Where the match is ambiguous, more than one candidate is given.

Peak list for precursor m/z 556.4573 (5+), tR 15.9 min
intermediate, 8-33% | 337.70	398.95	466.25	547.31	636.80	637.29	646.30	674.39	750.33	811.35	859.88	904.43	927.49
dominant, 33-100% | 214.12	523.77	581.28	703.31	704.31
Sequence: NVAKPGVTSTSDSEDEDDQEGGEKKR (prob. 90%)
Modified residues: none
Elemental formula: C110H180N34O50
Calculated mass: 2777.2588 Da
Precursor mass error: -3.1 ppm
Share of listed intensity explained: 68%
Cleavages seen: 7 of 25
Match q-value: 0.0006
Protein: PC4 and SFRS1-interacting protein (Psip1, A0A061IJB5)
Location: 262-287
Taxon: Cricetulus griseus
Fragment matches: b2 214.12, y6 2+ 337.70, y8 2+ 466.25, y9 2+ 523.77, y10 2+ 581.28, y11-H2O 2+ 636.80, y11-NH3 2+ 637.29, y6 674.39, y12 2+ 703.31, y14 2+ 811.35

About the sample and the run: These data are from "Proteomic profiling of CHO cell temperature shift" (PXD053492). Species sampled: Cricetulus griseus. Protein cleavage by trypsin. The spectra come from Orbitrap Eclipse, and fragmentation was by HCD.